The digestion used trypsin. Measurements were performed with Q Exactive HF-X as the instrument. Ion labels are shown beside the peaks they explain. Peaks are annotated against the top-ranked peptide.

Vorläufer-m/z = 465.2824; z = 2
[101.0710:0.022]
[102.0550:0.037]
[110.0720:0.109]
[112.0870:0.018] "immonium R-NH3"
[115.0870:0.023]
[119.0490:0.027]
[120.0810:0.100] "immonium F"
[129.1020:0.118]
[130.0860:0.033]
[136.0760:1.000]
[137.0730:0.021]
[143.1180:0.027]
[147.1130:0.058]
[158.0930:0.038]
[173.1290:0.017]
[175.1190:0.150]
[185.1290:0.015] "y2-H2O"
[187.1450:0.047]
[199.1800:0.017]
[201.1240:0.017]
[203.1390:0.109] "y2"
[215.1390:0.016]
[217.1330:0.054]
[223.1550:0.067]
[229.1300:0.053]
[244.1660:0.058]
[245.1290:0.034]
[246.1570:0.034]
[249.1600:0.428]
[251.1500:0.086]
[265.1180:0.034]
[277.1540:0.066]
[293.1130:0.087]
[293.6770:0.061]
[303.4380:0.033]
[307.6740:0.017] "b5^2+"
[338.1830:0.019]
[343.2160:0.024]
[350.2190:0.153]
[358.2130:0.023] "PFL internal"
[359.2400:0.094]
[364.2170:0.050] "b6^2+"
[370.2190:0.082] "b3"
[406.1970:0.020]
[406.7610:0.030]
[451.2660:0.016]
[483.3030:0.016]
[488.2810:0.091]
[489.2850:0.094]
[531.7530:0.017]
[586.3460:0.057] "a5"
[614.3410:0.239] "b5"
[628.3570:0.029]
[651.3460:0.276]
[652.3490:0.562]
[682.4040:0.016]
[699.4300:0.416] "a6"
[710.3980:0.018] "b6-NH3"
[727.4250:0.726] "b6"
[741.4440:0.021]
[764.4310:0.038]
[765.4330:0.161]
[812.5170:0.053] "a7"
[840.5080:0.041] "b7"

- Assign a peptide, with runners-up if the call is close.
  VNRPFLIA [85%]; or something unlisted [15%]

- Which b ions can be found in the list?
  b3, b5, b6 and b7.

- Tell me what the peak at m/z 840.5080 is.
  The ion b7 gives the peak at m/z 840.5080; it corresponds to the first 7 residues (VNRPFLI), charge 1+.